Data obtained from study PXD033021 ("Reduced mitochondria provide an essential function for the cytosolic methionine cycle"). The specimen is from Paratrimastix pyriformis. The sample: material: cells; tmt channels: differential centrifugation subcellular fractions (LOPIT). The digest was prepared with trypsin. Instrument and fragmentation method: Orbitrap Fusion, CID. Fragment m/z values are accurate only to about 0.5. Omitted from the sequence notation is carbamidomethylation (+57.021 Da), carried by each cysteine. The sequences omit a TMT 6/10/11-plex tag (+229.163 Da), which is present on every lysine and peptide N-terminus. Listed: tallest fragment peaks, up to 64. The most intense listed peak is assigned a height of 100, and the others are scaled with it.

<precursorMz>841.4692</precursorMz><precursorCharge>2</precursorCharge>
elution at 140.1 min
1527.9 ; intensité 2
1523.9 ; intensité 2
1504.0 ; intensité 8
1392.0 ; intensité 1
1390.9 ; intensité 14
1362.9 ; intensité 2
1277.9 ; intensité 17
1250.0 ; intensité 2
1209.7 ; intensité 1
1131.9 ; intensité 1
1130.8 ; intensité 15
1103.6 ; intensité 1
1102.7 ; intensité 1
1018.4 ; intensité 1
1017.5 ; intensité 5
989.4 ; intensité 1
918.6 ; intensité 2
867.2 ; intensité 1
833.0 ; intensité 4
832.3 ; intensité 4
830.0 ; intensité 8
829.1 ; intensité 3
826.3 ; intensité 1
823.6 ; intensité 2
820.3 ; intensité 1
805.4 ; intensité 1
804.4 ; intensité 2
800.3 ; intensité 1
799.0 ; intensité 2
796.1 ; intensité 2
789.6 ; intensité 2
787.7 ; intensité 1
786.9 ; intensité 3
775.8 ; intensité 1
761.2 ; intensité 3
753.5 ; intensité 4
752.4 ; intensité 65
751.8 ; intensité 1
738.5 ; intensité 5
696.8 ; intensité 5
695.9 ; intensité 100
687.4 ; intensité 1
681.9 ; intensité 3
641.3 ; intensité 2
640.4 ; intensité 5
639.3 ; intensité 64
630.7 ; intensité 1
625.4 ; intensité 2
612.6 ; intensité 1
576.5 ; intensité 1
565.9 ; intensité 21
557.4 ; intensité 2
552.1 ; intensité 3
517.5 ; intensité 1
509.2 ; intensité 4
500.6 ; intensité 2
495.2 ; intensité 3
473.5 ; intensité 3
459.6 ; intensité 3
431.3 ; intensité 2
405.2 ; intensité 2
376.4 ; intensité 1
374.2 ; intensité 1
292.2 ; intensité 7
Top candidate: SRPAYNVLFLLC 99%
Elemental formula: C75[13C]4H125N18[15N]O19S; Theoretical neutral mass: 1680.9224 Da; Precursor mass error: +0.8 ppm; Share of listed intensity explained: 75%; Backbone bonds with an ion: 7 of 11; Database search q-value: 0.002; Taxon: Paratrimastix pyriformis; Precursor neutral mass: 1680.924 Da; Specificity: one end was not made by the enzyme; Order not fixed by the main ion series: S1-R2, P3-N6
Matched peaks:
m/z 292.2: y2
m/z 405.2: y3
m/z 473.5: b2
m/z 565.9: b8 2+
m/z 639.3: b9 2+
m/z 695.9: b10 2+
m/z 752.4: b11 2+
m/z 918.6: b6
m/z 1017.5: b7
m/z 1018.4: b7 iso1
m/z 1130.8: b8
m/z 1131.9: b8 iso1
m/z 1277.9: b9
m/z 1362.9: a10
m/z 1390.9: b10
m/z 1392.0: b10 iso1
m/z 1504.0: b11